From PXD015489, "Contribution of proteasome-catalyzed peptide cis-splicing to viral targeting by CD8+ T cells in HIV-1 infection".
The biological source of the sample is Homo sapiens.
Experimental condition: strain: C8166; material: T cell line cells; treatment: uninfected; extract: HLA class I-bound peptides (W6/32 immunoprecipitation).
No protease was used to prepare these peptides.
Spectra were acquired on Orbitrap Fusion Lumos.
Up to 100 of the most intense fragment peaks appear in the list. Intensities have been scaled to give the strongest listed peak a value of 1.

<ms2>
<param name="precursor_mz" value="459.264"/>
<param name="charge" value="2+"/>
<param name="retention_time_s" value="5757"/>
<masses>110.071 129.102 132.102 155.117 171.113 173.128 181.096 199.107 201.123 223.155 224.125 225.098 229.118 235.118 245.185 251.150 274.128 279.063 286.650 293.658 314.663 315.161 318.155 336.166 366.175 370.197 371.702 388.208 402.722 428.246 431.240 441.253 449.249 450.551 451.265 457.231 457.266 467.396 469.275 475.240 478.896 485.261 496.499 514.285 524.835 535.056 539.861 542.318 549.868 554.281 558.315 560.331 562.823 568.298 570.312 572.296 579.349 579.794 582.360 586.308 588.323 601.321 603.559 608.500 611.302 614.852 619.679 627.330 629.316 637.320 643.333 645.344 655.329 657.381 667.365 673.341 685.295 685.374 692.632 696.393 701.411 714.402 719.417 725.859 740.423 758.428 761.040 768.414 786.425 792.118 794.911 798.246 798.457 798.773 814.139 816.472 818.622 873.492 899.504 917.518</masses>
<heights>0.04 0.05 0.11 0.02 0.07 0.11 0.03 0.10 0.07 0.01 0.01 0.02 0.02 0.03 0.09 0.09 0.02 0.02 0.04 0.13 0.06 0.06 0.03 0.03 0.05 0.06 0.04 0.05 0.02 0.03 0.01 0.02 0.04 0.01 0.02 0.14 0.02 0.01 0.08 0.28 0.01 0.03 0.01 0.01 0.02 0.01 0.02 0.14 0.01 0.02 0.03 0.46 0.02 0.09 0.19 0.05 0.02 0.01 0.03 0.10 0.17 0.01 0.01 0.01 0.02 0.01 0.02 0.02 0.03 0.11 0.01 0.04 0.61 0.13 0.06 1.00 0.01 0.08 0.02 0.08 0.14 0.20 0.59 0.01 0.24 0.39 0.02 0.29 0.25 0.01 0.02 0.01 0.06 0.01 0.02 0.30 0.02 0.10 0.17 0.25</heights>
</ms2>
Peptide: TPHLHSIL, probability 0.99
Modifications: none
Formula: C42H68N12O11
Theoretical neutral mass: 916.5131 Da
Bonds covered: 7 of 7
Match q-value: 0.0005
Species: Homo sapiens
Neutral mass: 916.513 Da
Explained peaks:
m/z 132.102: y1
m/z 245.185: y2
m/z 469.275: y4
m/z 582.360: y5
m/z 719.417: y6
m/z 816.472: y7
m/z 199.107: b2
m/z 336.166: b3
m/z 449.249: b4
m/z 586.308: b5
m/z 293.658: b5^2
m/z 673.341: b6
m/z 786.425: b7
m/z 451.265: y4-H2O
m/z 701.411: y6-H2O
m/z 798.457: y7-H2O
m/z 181.096: b2-H2O
m/z 318.155: b3-H2O
m/z 431.240: b4-H2O
m/z 568.298: b5-H2O
m/z 655.329: b6-H2O
m/z 768.414: b7-H2O
m/z 171.113: a2
m/z 558.315: a5
m/z 645.344: a6
m/z 758.428: a7
m/z 917.518: precursor
m/z 173.128: SI-CO internal
m/z 201.123: SI internal
m/z 223.155: HL-CO internal
m/z 225.098: HS internal
m/z 235.118: PH internal
m/z 251.150: HL internal
m/z 388.208: HLH internal
m/z 475.240: HLHS internal
m/z 485.261: PHLH internal
m/z 572.296: PHLHS internal
m/z 685.374: PHLHSI internal
m/z 110.071: imm H